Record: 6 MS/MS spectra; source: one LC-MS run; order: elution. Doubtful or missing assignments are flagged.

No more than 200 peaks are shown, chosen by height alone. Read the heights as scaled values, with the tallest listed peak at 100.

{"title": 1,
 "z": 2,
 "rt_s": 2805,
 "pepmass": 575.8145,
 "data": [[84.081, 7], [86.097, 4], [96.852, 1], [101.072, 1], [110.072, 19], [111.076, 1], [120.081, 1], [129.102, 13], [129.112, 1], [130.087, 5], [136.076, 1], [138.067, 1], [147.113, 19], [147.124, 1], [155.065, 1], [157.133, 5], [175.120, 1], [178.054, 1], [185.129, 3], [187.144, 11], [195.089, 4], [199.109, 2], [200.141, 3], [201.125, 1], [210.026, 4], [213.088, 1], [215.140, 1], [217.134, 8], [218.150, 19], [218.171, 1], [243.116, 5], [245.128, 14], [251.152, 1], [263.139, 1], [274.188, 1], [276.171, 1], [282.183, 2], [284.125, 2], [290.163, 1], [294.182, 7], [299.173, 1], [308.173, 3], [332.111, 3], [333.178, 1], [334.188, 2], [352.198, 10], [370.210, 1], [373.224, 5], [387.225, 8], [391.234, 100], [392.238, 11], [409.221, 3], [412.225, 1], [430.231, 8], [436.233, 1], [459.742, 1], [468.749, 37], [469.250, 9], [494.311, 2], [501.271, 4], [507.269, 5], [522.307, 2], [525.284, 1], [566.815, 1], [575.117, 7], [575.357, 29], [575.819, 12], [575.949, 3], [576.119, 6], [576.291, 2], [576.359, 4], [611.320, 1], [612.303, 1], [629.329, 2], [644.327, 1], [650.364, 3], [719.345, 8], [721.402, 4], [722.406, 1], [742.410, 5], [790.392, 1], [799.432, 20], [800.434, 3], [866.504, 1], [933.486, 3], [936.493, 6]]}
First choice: TLHGLQAPDAK
How sure: high, 99%
Not ruled out: none in contention
Elemental formula: C50H83N15O16
Calculated mass: 1149.6142 Da
Precursor mass error: +0.2 ppm
Bonds covered: 9 of 10
Protein's organism: Arabidopsis thaliana
Measured neutral mass: 1149.614 Da
Peak identities: 147.113 = y1; 218.150 = y2; 333.178 = y3; 430.231 = y4; 501.271 = y5; 629.329 = y6; 742.410 = y7; 799.432 = y8; 936.493 = y9; 468.749 = y9++; 215.140 = b2; 352.198 = b3; 409.221 = b4; 522.307 = b5; 650.364 = b6; 721.402 = b7; 933.486 = b9; 129.102 = y1-H2O; 130.087 = y1-NH3; 200.141 = y2-H2O; 201.125 = y2-NH3; 412.225 = y4-H2O; 611.320 = y6-H2O; 612.303 = y6-NH3; 459.742 = y9-H2O++; 334.188 = b3-H2O; 187.144 = a2; 494.311 = a5; 566.815 = prec-H2O++; 575.819 = prec++; 195.089 = HG internal; 213.088 = PD internal; 251.152 = LH internal; 284.125 = APD internal; 299.173 = GLQ internal; 308.173 = LHG internal; 370.210 = GLQA internal; 436.233 = HGLQ internal; 84.081 = immonium K-NH3; 86.097 = immonium L/I; 101.072 = immonium Q; 110.072 = immonium H; 111.076 = immonium H iso1; 469.250 = y9++ iso1; 722.406 = b7 iso1; 800.434 = y8 iso1

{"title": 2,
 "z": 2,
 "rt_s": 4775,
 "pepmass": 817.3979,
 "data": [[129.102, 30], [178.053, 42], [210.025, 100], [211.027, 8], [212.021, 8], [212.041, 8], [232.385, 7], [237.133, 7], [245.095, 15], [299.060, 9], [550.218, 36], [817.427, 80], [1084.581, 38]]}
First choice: KVVIADC(cam)GQLPM(ox)SEA
How sure: low, 60%
Not ruled out: none of these, low, 40%
Measured neutral mass: 1632.781 Da
Peak identities: 550.218 = y5; 1084.581 = b10

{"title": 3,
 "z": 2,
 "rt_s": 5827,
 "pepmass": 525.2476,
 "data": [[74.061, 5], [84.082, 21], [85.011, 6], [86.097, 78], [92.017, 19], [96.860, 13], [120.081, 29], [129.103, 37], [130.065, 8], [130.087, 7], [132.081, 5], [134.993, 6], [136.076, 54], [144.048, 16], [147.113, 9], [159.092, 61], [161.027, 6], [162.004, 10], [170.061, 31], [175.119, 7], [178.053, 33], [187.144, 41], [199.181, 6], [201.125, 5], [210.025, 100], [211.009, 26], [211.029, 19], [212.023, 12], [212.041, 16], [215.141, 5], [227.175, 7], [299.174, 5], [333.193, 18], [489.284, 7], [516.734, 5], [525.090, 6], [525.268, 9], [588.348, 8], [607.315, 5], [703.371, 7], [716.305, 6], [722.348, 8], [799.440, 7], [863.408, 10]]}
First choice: WC(cam)DVGVWK
How sure: high, 99%
Not ruled out: none in contention
Elemental formula: C49H68N12O12S
Calculated mass: 1048.4800 Da
Precursor mass error: +0.6 ppm
Bonds covered: 6 of 7
Measured neutral mass: 1048.481 Da
Peak identities: 147.113 = y1; 333.193 = y2; 489.284 = y4; 588.348 = y5; 703.371 = y6; 863.408 = y7; 129.103 = y1-H2O; 130.087 = y1-NH3; 516.734 = prec-NH3++; 84.082 = immonium K-NH3; 159.092 = immonium W

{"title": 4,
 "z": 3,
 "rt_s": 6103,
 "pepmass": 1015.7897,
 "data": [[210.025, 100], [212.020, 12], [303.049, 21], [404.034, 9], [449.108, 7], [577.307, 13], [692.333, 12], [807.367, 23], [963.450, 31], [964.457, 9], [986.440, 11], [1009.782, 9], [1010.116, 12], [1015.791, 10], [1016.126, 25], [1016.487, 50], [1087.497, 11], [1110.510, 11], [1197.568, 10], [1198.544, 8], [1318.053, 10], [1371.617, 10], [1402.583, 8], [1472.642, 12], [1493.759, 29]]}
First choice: KLGLGGDDDDTKQDDTSSSFGVDDGFTPR
How sure: fairly high, 90%
Not ruled out: none in contention
Elemental formula: C126H193N35O53
Calculated mass: 3044.3483 Da
Precursor mass error: -0.3 ppm
Bonds covered: 11 of 28
Protein's organism: Arabidopsis thaliana
Measured neutral mass: 3044.347 Da
Peak identities: 577.307 = y5; 692.333 = y6; 807.367 = y7; 963.450 = y9; 1110.510 = y10; 1197.568 = y11; 1371.617 = y13; 1472.642 = y14; 1402.583 = y27++; 986.440 = b10; 1087.497 = b11; 1198.544 = b12-NH3; 1009.782 = prec-H2O+++; 1015.791 = prec+++; 964.457 = y9 iso1; 1010.116 = prec-H2O+++ iso1; 1016.126 = prec+++ iso1

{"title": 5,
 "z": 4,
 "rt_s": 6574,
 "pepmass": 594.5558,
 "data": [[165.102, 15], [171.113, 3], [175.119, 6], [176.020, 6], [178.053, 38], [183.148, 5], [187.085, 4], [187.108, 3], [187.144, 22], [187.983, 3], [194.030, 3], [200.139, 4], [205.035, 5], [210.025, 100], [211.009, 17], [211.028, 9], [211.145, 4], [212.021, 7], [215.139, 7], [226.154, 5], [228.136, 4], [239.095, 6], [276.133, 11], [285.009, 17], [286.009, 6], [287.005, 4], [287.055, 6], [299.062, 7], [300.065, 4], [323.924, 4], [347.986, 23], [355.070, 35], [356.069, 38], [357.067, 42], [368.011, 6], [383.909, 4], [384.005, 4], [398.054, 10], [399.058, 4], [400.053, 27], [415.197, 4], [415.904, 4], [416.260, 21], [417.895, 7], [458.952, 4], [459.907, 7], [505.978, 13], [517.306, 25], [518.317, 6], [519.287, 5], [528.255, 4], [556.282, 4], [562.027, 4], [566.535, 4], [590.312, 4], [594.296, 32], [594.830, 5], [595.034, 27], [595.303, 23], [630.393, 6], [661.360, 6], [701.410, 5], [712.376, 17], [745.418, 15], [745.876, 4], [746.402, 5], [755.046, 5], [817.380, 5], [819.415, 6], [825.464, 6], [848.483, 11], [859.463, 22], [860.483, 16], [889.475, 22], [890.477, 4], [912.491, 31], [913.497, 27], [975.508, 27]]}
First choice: LPKFDHFSEGETKNDLTGLAR
How sure: fairly high, 90%
Not ruled out: none in contention
Elemental formula: C105H163N29O34
Calculated mass: 2374.1917 Da
Precursor mass error: +1.0 ppm
Bonds covered: 9 of 20
Protein's organism: Arabidopsis thaliana
Measured neutral mass: 2374.194 Da
Peak identities: 175.119 = y1; 416.260 = y4; 517.306 = y5; 630.393 = y6; 745.418 = y7; 859.463 = y8; 745.876 = y14++; 819.415 = y15++; 211.145 = b2; 183.148 = a2

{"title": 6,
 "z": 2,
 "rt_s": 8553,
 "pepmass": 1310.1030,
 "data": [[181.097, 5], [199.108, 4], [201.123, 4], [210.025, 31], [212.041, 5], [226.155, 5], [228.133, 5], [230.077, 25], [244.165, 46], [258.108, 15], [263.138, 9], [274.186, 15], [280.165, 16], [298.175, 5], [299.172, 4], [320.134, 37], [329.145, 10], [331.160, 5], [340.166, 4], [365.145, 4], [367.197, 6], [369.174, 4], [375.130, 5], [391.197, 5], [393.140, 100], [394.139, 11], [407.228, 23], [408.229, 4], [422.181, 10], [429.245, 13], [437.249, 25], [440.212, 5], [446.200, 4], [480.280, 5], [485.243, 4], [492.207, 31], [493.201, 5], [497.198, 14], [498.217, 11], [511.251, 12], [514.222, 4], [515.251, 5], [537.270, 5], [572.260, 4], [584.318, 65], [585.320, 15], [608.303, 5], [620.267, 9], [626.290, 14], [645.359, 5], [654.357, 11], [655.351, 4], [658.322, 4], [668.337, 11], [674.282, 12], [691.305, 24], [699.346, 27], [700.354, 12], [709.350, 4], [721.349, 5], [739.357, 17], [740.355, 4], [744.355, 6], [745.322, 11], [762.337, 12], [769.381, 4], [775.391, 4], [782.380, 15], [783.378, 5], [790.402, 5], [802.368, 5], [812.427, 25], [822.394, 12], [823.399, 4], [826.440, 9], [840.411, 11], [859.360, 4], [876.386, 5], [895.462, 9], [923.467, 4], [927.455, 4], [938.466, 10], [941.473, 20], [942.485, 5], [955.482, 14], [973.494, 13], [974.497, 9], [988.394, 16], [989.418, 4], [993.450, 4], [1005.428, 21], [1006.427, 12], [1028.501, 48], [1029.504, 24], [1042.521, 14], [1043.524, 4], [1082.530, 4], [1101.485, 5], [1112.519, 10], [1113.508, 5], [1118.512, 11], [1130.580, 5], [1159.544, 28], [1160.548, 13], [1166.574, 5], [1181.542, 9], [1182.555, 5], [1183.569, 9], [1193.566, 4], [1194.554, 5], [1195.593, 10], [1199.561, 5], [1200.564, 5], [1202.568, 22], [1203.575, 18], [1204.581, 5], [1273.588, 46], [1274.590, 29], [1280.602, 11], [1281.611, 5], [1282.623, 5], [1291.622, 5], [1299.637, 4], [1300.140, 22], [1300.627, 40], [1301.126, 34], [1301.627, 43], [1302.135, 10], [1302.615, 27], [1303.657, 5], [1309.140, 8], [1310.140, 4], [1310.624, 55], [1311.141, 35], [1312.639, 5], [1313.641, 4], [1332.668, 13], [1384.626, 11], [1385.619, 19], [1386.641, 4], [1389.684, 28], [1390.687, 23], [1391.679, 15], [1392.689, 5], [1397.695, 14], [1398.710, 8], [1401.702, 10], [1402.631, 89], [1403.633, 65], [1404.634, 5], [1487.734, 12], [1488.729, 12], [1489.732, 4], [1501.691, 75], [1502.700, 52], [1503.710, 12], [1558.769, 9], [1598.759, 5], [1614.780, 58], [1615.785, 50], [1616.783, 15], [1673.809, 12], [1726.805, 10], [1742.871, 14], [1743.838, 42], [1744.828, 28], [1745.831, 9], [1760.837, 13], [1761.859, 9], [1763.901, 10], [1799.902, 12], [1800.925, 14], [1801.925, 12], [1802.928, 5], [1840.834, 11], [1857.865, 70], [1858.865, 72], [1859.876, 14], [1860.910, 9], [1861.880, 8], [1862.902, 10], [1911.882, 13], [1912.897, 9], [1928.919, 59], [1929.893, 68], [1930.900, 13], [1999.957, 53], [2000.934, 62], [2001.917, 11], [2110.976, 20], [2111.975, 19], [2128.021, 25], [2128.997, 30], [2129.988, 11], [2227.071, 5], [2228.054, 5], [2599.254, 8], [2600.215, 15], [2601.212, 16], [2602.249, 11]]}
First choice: NDYVQAANELVENMSELDFYVR
How sure: high, 99%
Not ruled out: none in contention
Elemental formula: C114H171N29O40S
Calculated mass: 2618.1959 Da
Precursor mass error: -1.7 ppm
Bonds covered: 19 of 21
Measured neutral mass: 2618.191 Da
Peak identities: 274.186 = y2; 437.249 = y3; 584.318 = y4; 699.346 = y5; 812.427 = y6; 941.473 = y7; 1028.501 = y8; 1159.544 = y9; 1273.588 = y10; 1402.631 = y11; 1501.691 = y12; 1614.780 = y13; 1743.838 = y14; 1857.865 = y15; 1928.919 = y16; 1999.957 = y17; 2128.021 = y18; 2227.071 = y19; 230.077 = b2; 393.140 = b3; 492.207 = b4; 620.267 = b5; 691.305 = b6; 762.337 = b7; 876.386 = b8; 1005.428 = b9; 1118.512 = b10; 923.467 = y7-H2O; 1384.626 = y11-H2O; 1385.619 = y11-NH3; 1726.805 = y14-NH3; 1840.834 = y15-NH3; 1911.882 = y16-NH3; 2110.976 = y18-NH3; 375.130 = b3-H2O; 674.282 = b6-NH3; 745.322 = b7-NH3; 859.360 = b8-NH3; 988.394 = b9-NH3; 1101.485 = b10-NH3; 1199.561 = b11-H2O; 365.145 = a3; 228.133 = VQ internal; 263.138 = YV internal; 299.172 = VQA internal; 391.197 = YVQ internal; 394.139 = b3 iso1; 585.320 = y4 iso1; 700.354 = y5 iso1; 1006.427 = b9 iso1; 1029.504 = y8 iso1; 1160.548 = y9 iso1; 1200.564 = b11-H2O iso1; 1274.590 = y10 iso1; 1403.633 = y11 iso1; 1404.634 = y11 iso2; 1502.700 = y12 iso1; 1503.710 = y12 iso2; 1615.785 = y13 iso1; 1616.783 = y13 iso2; 1744.828 = y14 iso1; 1745.831 = y14 iso2; 1858.865 = y15 iso1; 1859.876 = y15 iso2; 1912.897 = y16-NH3 iso1; 2111.975 = y18-NH3 iso1

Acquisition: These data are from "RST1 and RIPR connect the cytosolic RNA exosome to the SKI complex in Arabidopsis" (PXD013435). Taxonomy: Arabidopsis thaliana. Co-immunoprecipitation proteomics in Arabidopsis flower buds to identify partners of the cytosolic RNA exosome. GFP-tagged RST1, RIPR, RRP41, RRP45B/CER7 and RRP45A were used as baits, compared with control IPs (wild type or free GFP with anti-GFP antibodies, and anti-HA IPs). Flower buds lysed in Tris/NaCl/Triton buffer; anti-GFP (or anti-HA control) magnetic microbead IP on MACS columns; on-bead elution, trypsin digestion; nanoLC-MS/MS on EASY-nLC 1000 with Q Exactive Plus. Experimental condition: strain: Col-0; material: flower buds. Protease: trypsin.